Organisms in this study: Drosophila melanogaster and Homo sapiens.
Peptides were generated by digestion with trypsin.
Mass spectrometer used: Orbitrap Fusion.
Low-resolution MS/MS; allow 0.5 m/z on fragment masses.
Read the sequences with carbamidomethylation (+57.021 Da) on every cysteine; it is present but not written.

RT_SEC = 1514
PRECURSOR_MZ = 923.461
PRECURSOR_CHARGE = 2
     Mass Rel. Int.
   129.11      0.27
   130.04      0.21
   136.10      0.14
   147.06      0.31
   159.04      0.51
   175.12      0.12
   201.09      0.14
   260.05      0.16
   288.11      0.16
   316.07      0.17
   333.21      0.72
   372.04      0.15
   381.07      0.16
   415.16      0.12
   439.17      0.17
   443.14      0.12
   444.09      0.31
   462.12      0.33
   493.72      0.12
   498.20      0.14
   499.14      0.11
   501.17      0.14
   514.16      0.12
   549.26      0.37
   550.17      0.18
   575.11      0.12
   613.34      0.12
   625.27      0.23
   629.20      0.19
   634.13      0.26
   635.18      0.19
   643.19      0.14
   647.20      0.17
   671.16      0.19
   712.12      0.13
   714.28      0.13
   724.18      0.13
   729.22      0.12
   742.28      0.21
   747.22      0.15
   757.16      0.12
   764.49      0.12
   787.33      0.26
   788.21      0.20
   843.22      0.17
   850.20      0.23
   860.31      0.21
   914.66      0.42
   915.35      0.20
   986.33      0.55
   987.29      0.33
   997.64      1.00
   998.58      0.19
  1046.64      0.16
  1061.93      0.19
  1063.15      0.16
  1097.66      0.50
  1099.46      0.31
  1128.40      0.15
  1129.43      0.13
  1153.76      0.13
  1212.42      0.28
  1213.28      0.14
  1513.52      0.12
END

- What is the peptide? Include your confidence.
  RMGQVVEADILGDEWK - 0.99

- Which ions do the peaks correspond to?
  - 147.06: y1
- 333.21: y2
- 462.12: y3
- 634.13: y5
- 747.22: y6
- 860.31: y7
- 288.11: b2
- 671.16: b6
- 986.33: b9
- 493.72: b9++
- 1099.46: b10
- 1212.42: b11
- 1513.52: b14
- 316.07: y2-NH3
- 444.09: y3-H2O
- 729.22: y6-H2O
- 260.05: a2
- 643.19: a6
- 129.11: a1 or y1-H2O
- 914.66: p-H2O++
- 159.04: imm. W
- 987.29: b9 isotope
- 1213.28: b11 isotope

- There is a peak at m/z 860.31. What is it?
  m/z 860.31 is identified as y7, representing the last 7 residues (ILGDEWK), charge 1+.

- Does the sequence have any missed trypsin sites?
  Missed cleavages: 1; C-terminal to R1.